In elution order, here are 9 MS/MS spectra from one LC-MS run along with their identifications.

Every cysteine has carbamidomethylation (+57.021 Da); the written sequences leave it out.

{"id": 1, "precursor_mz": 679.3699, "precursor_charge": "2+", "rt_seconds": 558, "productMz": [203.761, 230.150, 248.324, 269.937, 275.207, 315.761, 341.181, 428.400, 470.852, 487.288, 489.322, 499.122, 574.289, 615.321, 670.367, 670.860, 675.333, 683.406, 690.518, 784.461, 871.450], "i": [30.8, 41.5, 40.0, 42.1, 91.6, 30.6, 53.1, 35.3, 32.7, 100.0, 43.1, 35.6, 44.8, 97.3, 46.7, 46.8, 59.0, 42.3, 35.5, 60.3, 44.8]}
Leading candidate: ADSATKTPVPDKK (prob. 90%)
Labelled peaks: {"230.150": "TK internal", "275.207": "y2", "341.181": "PDK internal", "487.288": "y4", "574.289": "b6", "670.367": "precursor-H2O^2+", "670.860": "precursor-NH3^2+", "675.333": "b7", "683.406": "y6", "784.461": "y7", "871.450": "b9"}

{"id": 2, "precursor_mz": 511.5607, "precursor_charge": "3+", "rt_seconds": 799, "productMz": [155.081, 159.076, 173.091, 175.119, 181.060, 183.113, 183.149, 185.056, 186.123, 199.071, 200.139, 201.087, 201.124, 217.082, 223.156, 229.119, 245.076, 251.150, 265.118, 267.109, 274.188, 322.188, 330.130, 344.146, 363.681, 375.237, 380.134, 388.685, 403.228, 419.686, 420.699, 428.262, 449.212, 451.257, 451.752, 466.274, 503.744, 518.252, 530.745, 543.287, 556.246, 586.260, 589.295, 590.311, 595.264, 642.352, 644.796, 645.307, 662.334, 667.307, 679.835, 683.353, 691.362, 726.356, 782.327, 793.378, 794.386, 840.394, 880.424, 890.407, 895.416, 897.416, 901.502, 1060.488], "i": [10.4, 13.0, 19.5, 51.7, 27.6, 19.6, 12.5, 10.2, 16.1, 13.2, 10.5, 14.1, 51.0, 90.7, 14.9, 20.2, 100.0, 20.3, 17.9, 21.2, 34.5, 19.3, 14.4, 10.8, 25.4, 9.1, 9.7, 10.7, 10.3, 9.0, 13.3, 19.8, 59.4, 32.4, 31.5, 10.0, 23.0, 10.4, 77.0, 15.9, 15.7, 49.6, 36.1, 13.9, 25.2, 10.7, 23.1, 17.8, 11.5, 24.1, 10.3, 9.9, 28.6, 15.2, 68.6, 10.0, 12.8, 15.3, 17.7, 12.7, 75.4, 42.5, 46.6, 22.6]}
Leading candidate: DEVEYGGGHADEVR (prob. 99%)
Labelled peaks: {"175.119": "y1", "201.124": "EV-CO internal", "217.082": "a2", "229.119": "EV internal", "245.076": "b2", "274.188": "y2", "344.146": "b3", "363.681": "y6^2+", "403.228": "y3", "420.699": "y8^2+", "449.212": "y9^2+", "518.252": "y4", "530.745": "y10^2+", "586.260": "y11-H2O^2+", "589.295": "y5", "595.264": "y11^2+", "644.796": "y12^2+", "726.356": "y6", "840.394": "y8", "897.416": "y9", "1060.488": "y10"}

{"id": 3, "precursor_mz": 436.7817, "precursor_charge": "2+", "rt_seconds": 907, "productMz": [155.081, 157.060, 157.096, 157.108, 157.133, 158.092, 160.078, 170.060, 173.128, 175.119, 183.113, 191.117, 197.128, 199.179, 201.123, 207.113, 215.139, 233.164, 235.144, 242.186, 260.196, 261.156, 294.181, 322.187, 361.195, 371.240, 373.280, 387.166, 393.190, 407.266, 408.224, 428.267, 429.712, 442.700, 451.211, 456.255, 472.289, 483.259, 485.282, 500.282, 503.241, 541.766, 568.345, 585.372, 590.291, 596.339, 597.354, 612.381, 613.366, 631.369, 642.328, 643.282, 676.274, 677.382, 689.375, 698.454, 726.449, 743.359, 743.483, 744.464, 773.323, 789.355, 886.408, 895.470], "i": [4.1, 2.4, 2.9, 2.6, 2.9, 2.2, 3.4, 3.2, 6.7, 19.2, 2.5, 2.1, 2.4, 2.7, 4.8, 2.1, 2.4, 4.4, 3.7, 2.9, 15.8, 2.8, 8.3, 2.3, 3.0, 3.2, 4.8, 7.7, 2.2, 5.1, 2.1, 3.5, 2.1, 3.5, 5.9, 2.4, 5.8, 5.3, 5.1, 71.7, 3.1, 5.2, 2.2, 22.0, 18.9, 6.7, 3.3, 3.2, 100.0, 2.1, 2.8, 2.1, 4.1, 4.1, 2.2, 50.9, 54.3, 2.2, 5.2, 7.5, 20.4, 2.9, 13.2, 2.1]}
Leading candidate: RITELLK (prob. 85%)
Labelled peaks: {"197.128": "IT-H2O internal", "215.139": "IT internal", "242.186": "y2-H2O", "260.196": "y2", "371.240": "b3", "373.280": "y3", "428.267": "precursor-NH3^2+", "472.289": "a4", "483.259": "b4-NH3", "500.282": "b4", "585.372": "a5", "596.339": "b5-NH3", "613.366": "b5", "698.454": "a6", "726.449": "b6"}

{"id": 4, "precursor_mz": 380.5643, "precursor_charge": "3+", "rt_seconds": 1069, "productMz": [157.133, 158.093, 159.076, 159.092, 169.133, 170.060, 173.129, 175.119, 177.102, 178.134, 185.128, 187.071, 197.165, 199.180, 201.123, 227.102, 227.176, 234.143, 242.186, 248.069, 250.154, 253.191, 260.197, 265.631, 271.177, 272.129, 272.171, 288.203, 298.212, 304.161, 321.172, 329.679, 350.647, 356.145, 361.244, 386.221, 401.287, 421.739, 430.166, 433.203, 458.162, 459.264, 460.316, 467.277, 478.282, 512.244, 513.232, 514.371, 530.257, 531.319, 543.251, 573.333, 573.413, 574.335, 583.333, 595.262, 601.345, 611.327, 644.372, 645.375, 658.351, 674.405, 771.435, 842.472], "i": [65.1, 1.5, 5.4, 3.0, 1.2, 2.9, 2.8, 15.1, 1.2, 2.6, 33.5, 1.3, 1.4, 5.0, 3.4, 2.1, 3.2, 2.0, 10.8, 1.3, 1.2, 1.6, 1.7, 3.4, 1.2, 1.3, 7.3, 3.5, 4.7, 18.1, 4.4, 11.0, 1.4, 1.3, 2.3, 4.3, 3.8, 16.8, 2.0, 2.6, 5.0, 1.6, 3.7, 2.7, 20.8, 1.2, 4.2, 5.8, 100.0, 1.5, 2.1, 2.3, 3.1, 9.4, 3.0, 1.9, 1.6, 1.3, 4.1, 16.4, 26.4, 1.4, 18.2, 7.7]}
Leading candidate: ALLALKPEER (prob. 99%)
Labelled peaks: {"157.133": "a2", "158.093": "y1-NH3", "175.119": "y1", "185.128": "b2", "199.180": "LL-CO internal", "227.102": "PE internal", "227.176": "LL internal", "242.186": "LK internal", "265.631": "y4^2+", "298.212": "b3", "304.161": "y2", "329.679": "y5^2+", "356.145": "PEE internal", "386.221": "y6^2+", "421.739": "y7^2+", "433.203": "y3", "478.282": "y8^2+", "512.244": "y4-H2O", "513.232": "y4-NH3", "530.257": "y4", "658.351": "y5", "771.435": "y6", "842.472": "y7"}

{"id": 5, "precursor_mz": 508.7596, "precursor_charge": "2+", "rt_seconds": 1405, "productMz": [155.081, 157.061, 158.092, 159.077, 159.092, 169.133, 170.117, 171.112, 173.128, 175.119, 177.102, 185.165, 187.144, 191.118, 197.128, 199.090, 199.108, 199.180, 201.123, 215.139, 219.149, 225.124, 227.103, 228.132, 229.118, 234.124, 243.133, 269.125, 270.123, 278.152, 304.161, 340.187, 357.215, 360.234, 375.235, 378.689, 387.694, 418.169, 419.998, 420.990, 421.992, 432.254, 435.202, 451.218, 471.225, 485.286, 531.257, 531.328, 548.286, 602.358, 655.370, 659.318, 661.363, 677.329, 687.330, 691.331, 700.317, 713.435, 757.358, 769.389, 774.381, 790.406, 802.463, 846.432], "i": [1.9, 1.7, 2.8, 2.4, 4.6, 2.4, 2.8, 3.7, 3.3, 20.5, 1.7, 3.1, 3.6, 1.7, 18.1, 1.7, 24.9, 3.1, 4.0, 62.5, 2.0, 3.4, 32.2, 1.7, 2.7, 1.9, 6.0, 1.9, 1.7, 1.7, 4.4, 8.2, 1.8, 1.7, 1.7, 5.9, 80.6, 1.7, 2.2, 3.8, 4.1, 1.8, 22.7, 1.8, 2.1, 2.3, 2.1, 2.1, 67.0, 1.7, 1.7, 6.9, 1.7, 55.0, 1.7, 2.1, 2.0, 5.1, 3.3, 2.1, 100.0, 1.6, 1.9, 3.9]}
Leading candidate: ELPEIMER (prob. 99%)
Labelled peaks: {"158.092": "y1-NH3", "175.119": "y1", "199.108": "PE-CO internal", "215.139": "a2", "225.124": "b2-H2O", "227.103": "PE internal", "243.133": "b2", "304.161": "y2", "340.187": "b3", "378.689": "y6-H2O^2+", "387.694": "y6^2+", "435.202": "y3", "451.218": "b4-H2O", "471.225": "PEIM internal", "531.257": "y4-NH3", "548.286": "y4", "659.318": "y5-H2O", "677.329": "y5", "757.358": "y6-NH3", "774.381": "y6"}

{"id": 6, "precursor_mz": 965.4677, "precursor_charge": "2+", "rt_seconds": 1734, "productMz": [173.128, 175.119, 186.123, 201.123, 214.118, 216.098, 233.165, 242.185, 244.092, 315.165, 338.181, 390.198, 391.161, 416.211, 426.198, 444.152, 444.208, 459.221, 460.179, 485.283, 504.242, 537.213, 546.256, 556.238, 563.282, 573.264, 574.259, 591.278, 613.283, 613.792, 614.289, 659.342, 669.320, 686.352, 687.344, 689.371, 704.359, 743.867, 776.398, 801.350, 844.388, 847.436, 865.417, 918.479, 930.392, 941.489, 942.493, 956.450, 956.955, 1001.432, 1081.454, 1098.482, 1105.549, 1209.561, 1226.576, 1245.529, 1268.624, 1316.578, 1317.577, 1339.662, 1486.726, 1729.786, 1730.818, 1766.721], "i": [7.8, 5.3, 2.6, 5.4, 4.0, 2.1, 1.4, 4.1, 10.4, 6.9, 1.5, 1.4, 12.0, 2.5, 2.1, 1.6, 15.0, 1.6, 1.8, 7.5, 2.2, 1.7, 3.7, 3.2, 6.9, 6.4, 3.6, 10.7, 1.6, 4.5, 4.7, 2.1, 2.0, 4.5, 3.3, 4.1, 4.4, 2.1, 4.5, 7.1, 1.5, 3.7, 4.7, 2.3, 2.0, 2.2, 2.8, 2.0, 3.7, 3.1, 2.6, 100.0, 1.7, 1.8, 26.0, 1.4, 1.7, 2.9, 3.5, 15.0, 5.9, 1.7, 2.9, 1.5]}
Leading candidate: SINEFLKPAEGENYYR (prob. 99%)
Labelled peaks: {"173.128": "a2", "175.119": "y1", "201.123": "b2", "216.098": "NE-CO internal", "242.185": "LK internal", "244.092": "NE internal", "315.165": "b3", "338.181": "y2", "390.198": "EFL internal", "391.161": "NEF internal", "416.211": "a4", "426.198": "b4-H2O", "444.208": "b4", "504.242": "INEF internal", "563.282": "a5", "573.264": "b5-H2O", "591.278": "b5", "613.792": "y10^2+", "614.289": "y10^2+ isotope", "686.352": "b6-H2O", "704.359": "b6", "743.867": "y12^2+", "801.350": "y6", "865.417": "y14^2+", "930.392": "y7", "956.955": "precursor-NH3^2+", "1001.432": "y8", "1081.454": "y9-NH3", "1098.482": "y9", "1226.576": "y10", "1339.662": "y11", "1486.726": "y12"}

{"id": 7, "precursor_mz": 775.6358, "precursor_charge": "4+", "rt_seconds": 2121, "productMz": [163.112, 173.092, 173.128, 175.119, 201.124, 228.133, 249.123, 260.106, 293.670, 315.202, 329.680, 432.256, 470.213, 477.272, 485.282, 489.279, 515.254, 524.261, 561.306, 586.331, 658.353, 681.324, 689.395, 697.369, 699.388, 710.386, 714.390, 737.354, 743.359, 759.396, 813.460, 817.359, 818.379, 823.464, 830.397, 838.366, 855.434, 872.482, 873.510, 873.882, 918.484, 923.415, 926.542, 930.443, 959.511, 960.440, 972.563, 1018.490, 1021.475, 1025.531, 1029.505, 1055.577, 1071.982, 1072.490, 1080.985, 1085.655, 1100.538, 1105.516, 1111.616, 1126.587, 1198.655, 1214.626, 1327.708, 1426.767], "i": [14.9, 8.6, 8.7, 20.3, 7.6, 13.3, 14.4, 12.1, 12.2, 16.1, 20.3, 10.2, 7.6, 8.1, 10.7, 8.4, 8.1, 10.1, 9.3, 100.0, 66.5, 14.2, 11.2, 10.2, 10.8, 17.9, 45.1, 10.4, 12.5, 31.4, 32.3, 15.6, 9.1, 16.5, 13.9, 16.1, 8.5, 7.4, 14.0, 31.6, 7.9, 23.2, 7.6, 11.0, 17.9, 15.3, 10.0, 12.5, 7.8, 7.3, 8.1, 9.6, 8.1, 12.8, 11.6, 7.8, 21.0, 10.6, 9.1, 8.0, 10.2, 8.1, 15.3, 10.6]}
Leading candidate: ANHFFAELPDKDLHQYDVSITPEVASR (prob. 90%)
Labelled peaks: {"175.119": "y1", "329.680": "y6^2+", "432.256": "y4", "470.213": "b4", "561.306": "y5", "658.353": "y6", "681.324": "b17^3+", "743.359": "b19^3+", "759.396": "y7", "817.359": "b7", "872.482": "y8", "930.443": "b8", "959.511": "y9", "1021.475": "b17^2+", "1105.516": "b19-H2O^2+"}

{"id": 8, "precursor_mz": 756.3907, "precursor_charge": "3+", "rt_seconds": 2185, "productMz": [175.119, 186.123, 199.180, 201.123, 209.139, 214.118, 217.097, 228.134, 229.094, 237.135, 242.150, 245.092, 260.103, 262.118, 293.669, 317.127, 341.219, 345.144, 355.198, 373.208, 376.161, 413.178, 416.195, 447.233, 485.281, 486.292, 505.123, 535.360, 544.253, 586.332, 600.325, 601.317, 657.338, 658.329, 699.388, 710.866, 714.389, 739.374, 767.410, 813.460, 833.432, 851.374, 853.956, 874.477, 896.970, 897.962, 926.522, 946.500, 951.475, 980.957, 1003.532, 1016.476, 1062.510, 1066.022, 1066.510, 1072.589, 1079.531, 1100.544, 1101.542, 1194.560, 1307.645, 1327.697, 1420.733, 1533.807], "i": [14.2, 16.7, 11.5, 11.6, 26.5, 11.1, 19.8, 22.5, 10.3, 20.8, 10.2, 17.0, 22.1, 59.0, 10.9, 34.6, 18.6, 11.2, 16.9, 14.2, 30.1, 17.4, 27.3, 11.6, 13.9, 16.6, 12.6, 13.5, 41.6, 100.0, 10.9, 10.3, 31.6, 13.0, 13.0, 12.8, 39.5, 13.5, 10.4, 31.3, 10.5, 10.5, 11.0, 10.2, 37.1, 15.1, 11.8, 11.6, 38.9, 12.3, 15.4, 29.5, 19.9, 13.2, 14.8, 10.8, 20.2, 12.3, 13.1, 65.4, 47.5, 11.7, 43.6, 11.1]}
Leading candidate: FNNVSATILIDQGEDDKFLK (prob. 99%)
Labelled peaks: {"245.092": "b2-NH3", "262.118": "b2", "373.208": "SATI internal", "376.161": "b3", "535.360": "y4", "544.253": "b5-H2O", "710.866": "y12^2+", "767.410": "y13^2+", "896.970": "y16^2+", "946.500": "y17^2+", "951.475": "y8", "1003.532": "y18^2+", "1062.510": "y9-NH3", "1079.531": "y9", "1194.560": "y10", "1307.645": "y11", "1420.733": "y12", "1533.807": "y13"}

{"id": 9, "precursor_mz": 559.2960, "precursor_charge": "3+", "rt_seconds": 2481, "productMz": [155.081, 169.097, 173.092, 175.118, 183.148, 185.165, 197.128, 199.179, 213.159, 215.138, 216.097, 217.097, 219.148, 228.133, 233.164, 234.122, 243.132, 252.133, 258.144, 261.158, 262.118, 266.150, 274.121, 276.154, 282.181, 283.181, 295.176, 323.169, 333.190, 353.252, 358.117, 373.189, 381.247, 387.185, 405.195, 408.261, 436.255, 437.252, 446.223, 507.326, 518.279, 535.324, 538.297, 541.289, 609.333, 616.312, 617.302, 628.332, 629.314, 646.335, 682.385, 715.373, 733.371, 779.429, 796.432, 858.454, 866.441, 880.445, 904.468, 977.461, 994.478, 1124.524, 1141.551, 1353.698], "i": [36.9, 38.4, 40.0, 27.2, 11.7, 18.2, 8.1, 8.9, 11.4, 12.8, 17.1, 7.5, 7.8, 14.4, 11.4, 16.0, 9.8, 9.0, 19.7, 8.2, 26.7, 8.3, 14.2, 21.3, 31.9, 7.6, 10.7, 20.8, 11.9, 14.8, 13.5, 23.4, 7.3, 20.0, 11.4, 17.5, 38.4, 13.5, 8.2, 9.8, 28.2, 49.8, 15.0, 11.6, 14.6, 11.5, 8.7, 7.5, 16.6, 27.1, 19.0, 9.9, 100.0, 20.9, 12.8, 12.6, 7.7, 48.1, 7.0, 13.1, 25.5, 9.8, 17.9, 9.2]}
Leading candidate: GPPALVFNFSQLEEK (prob. 99%)
Labelled peaks: {"155.081": "b2", "169.097": "PA internal", "185.165": "LV-CO internal", "213.159": "LV internal", "215.138": "LE-CO internal", "216.097": "SQ internal", "234.122": "b3-H2O", "243.132": "LE internal", "252.133": "b3", "258.144": "y2-H2O", "262.118": "FN internal", "266.150": "PPA internal", "276.154": "y2", "282.181": "PAL internal", "295.176": "a4", "323.169": "b4", "381.247": "PALV internal", "387.185": "y3-H2O", "405.195": "y3", "408.261": "a5", "436.255": "b5", "507.326": "a6", "518.279": "y4", "535.324": "b6", "628.332": "y5-H2O", "629.314": "y5-NH3", "646.335": "y5", "682.385": "b7", "733.371": "y6", "796.432": "b8", "880.445": "y7", "977.461": "y8-NH3", "994.478": "y8", "1124.524": "y9-NH3", "1141.551": "y9", "1353.698": "y11"}

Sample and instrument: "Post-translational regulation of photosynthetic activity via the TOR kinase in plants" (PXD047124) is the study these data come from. Sample origin: Nicotiana benthamiana. Conditions of this sample: material: leaf; treatment: AZD-8055 (TOR inhibitor); dose: 10 µM. enzyme=trypsin. Instrument and fragmentation method: Q Exactive, HCD.